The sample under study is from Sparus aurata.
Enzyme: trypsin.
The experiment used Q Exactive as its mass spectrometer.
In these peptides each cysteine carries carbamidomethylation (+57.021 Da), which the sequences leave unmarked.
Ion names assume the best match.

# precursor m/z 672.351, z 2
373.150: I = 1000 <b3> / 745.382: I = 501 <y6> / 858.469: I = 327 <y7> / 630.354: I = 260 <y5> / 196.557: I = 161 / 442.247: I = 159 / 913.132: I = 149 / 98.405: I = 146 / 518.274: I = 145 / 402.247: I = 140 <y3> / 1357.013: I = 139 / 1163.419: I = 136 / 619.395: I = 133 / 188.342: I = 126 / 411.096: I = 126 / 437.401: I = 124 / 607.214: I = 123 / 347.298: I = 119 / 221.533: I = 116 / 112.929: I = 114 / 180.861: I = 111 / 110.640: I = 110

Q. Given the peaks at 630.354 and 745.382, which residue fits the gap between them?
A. The spacing of 115.028 matches aspartate (D), whose residue mass is 115.027.

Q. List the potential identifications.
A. (pyro)-QFNLLDIDNLR (confidence 0.99)

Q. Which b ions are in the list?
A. b3.

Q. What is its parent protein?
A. 1,4-alpha-glucan branching enzyme (GBE1, A0A671V463), residues 551 to 561.

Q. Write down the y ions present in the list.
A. y3, y5, y6 and y7.